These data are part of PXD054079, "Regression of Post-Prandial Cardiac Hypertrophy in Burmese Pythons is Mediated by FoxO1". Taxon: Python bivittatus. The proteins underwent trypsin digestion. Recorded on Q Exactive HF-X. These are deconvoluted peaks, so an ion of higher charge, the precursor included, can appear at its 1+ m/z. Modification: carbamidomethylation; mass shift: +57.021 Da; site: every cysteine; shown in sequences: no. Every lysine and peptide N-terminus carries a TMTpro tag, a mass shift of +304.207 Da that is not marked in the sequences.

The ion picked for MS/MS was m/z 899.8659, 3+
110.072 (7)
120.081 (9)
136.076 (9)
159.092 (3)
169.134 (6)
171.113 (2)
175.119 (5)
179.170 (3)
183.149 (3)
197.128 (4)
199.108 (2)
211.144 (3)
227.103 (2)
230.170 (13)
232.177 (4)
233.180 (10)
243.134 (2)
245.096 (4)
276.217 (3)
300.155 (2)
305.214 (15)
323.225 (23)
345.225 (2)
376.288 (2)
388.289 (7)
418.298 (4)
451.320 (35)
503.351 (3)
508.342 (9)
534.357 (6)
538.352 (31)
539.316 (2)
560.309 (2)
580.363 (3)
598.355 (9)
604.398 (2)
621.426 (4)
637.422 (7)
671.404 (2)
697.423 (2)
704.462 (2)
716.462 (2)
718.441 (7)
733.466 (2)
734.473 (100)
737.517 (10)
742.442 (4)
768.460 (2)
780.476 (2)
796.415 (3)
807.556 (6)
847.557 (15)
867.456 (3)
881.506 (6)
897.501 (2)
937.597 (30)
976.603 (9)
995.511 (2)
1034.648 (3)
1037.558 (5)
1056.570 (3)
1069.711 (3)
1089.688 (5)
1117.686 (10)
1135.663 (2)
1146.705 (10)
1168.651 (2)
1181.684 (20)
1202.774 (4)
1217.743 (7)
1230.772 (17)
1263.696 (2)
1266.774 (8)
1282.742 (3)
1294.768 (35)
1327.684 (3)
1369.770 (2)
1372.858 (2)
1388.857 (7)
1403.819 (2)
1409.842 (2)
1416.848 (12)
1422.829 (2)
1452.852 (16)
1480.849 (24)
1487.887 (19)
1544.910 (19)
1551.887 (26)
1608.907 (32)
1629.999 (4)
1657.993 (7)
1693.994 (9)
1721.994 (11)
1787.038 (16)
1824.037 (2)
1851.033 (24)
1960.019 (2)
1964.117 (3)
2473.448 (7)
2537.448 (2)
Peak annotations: 451.320 (y1 +K), 538.352 (y2 +S), 637.422 (y3 +V), 734.473 (y4 +P), 847.557 (y5 +L), 976.603 (y6 +E), 1089.688 (y7 +L), 1146.705 (y8 +G), 1217.743 (y9 +A), 1403.819 (y10 +W), 737.517 (b1 +K), 937.597 (b3 +AE), 1034.648 (b4 +P), 1181.684 (b5 +M(ox)), 1294.768 (b6 +L), 1480.849 (b7 +W), 1551.887 (b8 +A), 1608.907 (b9 +G), 1721.994 (b10 +L), 1851.033 (b11 +E), 1964.117 (b12 +L), 716.462 (y4-H2O), 1117.686 (b5-CH4SO), 1230.772 (b6-CH4SO), 1416.848 (b7-CH4SO), 1487.887 (b8-CH4SO), 1544.910 (b9-CH4SO), 1657.993 (b10-CH4SO), 1787.038 (b11-CH4SO), 1266.774 (a6), 1452.852 (a7), 1693.994 (a10), 169.134 (int(PV-CO)), 171.113 (int(GL)), 183.149 (int(LP-CO)), 197.128 (int(PV)), 199.108 (int(EP-CO)), 211.144 (int(LP)), 227.103 (int(EP)), 243.134 (int(LE)), 245.096 (int(PM(ox))), 300.155 (int(GLE)), 159.092 (imm. W), 305.214 (intact tag)
Leading candidate: KAEPM(ox)LWAGLELPVSK (confidence 99%)
Formula: C106[13C]21H208N22[15N]6O32S | Mass error: +0.1 ppm | Source protein: Cysteine and histidine-rich domain-containing protein 1 (CHORDC1, A0A9F2R9Y1) | Location: 306-321 | Taxon: Python bivittatus | Precursor neutral mass: 2696.576 Da | Order not shown by the fragments: A2-E3